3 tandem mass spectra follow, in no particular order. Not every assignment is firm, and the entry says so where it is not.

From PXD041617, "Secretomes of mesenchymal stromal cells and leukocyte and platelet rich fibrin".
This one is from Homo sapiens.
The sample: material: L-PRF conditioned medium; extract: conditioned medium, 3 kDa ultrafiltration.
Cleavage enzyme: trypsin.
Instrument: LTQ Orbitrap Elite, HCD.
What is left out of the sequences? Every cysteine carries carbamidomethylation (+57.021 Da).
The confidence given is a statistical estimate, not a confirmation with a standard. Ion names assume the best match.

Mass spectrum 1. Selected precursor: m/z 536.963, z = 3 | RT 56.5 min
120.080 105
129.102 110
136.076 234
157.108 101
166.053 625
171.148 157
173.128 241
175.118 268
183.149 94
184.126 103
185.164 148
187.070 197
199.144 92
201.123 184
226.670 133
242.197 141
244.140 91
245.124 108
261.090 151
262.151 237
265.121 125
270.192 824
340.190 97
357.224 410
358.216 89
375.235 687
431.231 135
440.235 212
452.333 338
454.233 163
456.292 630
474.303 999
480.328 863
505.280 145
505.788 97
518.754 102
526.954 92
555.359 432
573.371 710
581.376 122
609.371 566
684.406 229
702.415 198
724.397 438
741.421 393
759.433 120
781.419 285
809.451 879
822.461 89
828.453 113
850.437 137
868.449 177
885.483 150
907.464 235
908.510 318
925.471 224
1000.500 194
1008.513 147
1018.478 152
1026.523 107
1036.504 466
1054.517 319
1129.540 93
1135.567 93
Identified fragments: y1+ +R at 175.118, y2+ +S at 262.151, y3+ +L at 375.235, y4+ +V at 474.303, y5+ +V at 573.371, y6+ +E at 702.415, y7+ +G at 759.433, y8+ +S[-18.0106] at 828.453, y9+ +G at 885.483, y10+ +D at 1000.500, y11+ +E at 1129.540, b2+ +RI at 270.192, b3++ +P at 184.126, b4+ +I at 480.328, b5+ +E at 609.371, b6+ +D at 724.397, b7+ +G at 781.419, b8+ +S[-18.0106] at 850.437, b9+ +G at 907.464, b9++ at 454.233, b10+ +E at 1036.504, b10++ at 518.754, b11+ +V at 1135.567, y1-H2O+ at 157.108, y2-H2O+ at 244.140, y2-NH3+ at 245.124, y3-H2O+ at 357.224, y4-H2O+ at 456.292, y5-H2O+ at 555.359, y6-H2O+ at 684.406, y7-H2O+ at 741.421, y9-NH3+ at 868.449, a2+ at 242.197, a4+ at 452.333, a5+ at 581.376, a10+ at 1008.513, internal VV-CO at 171.148, internal LS-CO at 173.128, internal GE at 187.070, internal VV at 199.144, internal LS at 201.123
Best hit: RIPIEDGS[-18.0106]GEVVLSR
ID confidence: uncertain
Competing matches: RIPIEDGSGE[-18.0106]VVLSR (outside chance)
The site of the modification is ambiguous.

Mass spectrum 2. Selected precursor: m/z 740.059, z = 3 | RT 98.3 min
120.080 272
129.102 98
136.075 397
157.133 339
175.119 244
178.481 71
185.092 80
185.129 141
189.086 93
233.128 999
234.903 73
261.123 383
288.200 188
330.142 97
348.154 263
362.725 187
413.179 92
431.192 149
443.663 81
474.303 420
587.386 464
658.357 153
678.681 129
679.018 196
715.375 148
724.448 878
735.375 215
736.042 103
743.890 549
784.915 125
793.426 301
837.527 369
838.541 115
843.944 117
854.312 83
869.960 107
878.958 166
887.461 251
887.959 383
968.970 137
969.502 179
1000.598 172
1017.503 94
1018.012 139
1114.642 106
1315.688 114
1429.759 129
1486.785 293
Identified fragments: y1+ +R at 175.119, y2+ +L at 288.200, y4+ +SV at 474.303, y5+ +L at 587.386, y6+ +H at 724.448, y6++ at 362.725, y7+ +L at 837.527, y8+ +Y at 1000.598, y9+ +N at 1114.642, y11+ +SN at 1315.688, y11++ at 658.357, y12+ +N at 1429.759, y12++ at 715.375, y13+ +G at 1486.785, y13++ at 743.890, y14++ +V at 793.426, y15++ +T at 843.944, y16++ +S at 887.461, y18+++ +PY at 678.681, b2+ +AL at 185.129, y13-NH3++ at 735.375, y14-NH3++ at 784.915, y16-NH3++ at 878.958, a2+ at 157.133, internal ST at 189.086, internal PY-CO at 233.128, internal PY at 261.123, internal PYS-H2O at 330.142, internal PYS at 348.154, imm Y at 136.075, y18+++ isotope at 679.018, y16++ isotope at 887.959
Best hit: ALPYSTVGNSNNYLHLSVLR
ID confidence: secure
Cleavages seen: 15 of 19

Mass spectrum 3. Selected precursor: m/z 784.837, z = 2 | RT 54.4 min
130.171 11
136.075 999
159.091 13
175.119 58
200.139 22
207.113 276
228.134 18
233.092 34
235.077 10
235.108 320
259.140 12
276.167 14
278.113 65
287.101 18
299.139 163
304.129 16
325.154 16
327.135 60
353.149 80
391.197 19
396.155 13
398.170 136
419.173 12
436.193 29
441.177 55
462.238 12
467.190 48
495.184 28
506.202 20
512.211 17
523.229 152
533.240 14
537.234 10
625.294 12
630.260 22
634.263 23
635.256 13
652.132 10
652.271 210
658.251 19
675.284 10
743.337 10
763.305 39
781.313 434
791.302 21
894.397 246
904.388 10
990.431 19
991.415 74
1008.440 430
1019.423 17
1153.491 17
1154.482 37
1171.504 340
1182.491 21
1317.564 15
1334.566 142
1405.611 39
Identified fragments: y1+ +R at 175.119, y2+ +T at 276.167, y3+ +C at 436.193, y4+ +S at 523.229, y5+ +E at 652.271, y6+ +E at 781.313, y7+ +L at 894.397, y8+ +N at 1008.440, y9+ +Y at 1171.504, y10+ +Y at 1334.566, y11+ +A at 1405.611, b2+ +YA at 235.108, b3+ +Y at 398.170, y2-NH3+ at 259.140, y3-NH3+ at 419.173, y4-NH3+ at 506.202, y5-H2O+ at 634.263, y6-H2O+ at 763.305, y8-H2O+ at 990.431, y8-NH3+ at 991.415, y9-H2O+ at 1153.491, y9-NH3+ at 1154.482, b5-NH3+ at 658.251, a2+ at 207.113, internal NL-CO at 200.139, internal NL at 228.134, internal YN at 278.113, internal YY-CO at 299.139, internal YY at 327.135, internal YNL at 391.197, internal YYN at 441.177, internal AYYN at 512.211, imm Y at 136.075
Best hit: YAYYNLEESCTR
ID confidence: secure
Cleavages seen: 11 of 11